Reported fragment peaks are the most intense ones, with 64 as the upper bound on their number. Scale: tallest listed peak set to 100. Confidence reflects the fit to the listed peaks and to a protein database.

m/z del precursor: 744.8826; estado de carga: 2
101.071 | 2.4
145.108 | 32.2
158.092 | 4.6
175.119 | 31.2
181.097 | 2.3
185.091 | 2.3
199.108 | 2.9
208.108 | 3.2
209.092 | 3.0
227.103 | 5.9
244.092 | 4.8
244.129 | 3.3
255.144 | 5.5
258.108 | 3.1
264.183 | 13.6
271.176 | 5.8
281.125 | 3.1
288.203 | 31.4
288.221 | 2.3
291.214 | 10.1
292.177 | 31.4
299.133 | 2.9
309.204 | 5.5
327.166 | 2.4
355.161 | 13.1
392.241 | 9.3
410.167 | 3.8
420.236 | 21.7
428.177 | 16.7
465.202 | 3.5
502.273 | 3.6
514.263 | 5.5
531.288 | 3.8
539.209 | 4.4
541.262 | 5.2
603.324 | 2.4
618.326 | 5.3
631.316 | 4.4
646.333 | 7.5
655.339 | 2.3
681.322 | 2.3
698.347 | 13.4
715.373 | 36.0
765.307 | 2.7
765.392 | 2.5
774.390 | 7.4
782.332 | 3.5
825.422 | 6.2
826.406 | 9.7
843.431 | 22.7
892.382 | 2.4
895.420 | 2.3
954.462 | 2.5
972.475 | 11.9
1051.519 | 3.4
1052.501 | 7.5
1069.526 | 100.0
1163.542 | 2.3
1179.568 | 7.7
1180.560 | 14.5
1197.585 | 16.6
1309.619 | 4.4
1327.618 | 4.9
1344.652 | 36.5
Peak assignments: 175.119 (y1); 288.203 (y2); 531.288 (y4); 618.326 (y5); 715.373 (y6); 843.431 (y7); 972.475 (y8); 1069.526 (y9); 1197.585 (y10); 292.177 (b1); 420.236 (b2); 646.333 (b4); 774.390 (b5); 158.092 (y1-NH3); 271.176 (y2-NH3); 514.263 (y4-NH3); 698.347 (y6-NH3); 825.422 (y7-H2O); 826.406 (y7-NH3); 954.462 (y8-H2O); 1051.519 (y9-H2O); 1052.501 (y9-NH3); 1179.568 (y10-H2O); 1180.560 (y10-NH3); 264.183 (a1); 392.241 (a2); 185.091 (int. PS); 199.108 (int. PE-CO); 209.092 (int. PE-H2O); 227.103 (int. PE); 244.092 (int. NE); 258.108 (int. EQ); 281.125 (int. PSN-H2O); 299.133 (int. PSN); 355.161 (int. QPE); 428.177 (int. PSNE); 541.262 (int. PSNEI); 101.071 (Imm-Q); 145.108 (cleaved tag)
Peptide: (+144.10)-FQPEQPSNEIR
ID confidence: almost certain, 99%
Elemental formula: C62[13C]3H101N18[15N]O21 | Monoisotopic mass: 1487.7490 Da | Error: +1.1 ppm | Explained intensity: 81% | Cleavages seen: 9 of 10 | Protein: Testis-specific serine/threonine-protein kinase 4 (Tssk4, Q9D411) | Species: Mus musculus | Precursor neutral mass: 1487.751 Da | Order not shown by the fragments: N8-E9

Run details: Species sampled: Mus musculus. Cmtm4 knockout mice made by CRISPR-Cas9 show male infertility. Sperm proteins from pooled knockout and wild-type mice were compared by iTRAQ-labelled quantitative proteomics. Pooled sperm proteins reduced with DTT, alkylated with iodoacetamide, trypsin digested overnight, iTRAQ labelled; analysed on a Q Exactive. Conditions of this sample: material: sperm; itraq mix: Cmtm4 knockout and wild type. Enzyme used for proteolysis: trypsin. What were the spectra measured on? Q Exactive.